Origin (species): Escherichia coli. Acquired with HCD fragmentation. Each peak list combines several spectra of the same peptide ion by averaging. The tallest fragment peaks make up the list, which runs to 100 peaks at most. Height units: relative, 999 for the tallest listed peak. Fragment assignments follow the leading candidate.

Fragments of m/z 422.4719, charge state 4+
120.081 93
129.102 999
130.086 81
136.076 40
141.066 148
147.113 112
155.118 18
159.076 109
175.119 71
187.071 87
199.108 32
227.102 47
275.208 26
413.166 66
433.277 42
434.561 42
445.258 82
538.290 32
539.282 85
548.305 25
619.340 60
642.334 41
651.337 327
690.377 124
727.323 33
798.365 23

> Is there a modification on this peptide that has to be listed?
No, nothing to report.

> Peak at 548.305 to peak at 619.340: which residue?
The two peaks differ by 71.035; this matches alanine (A), residue mass 71.037.

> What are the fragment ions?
{"147.113": "y1", "275.208": "y2", "433.277": "y4", "548.305": "y5", "619.340": "y6", "690.377": "y7", "445.258": "y9^2+", "538.290": "y11^2+", "651.337": "y13^2+", "434.561": "y13^3+", "539.282": "y16^3+", "187.071": "b2", "798.365": "b8", "129.102": "y1-H2O", "130.086": "y1-NH3", "642.334": "y13-H2O^2+", "159.076": "a2", "199.108": "int. PE-CO", "227.102": "int. PE", "413.166": "int. PEAD"}

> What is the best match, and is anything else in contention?
1. ADAKPEADAKAADSAKK | 99%

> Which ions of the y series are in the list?
y1, y2, y4, y5, y6, y7, y9, y11, y13 and y16.

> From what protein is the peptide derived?
FKBP-type peptidyl-prolyl cis-trans isomerase FkpA (fkpA, P45523), residues 254 to 270.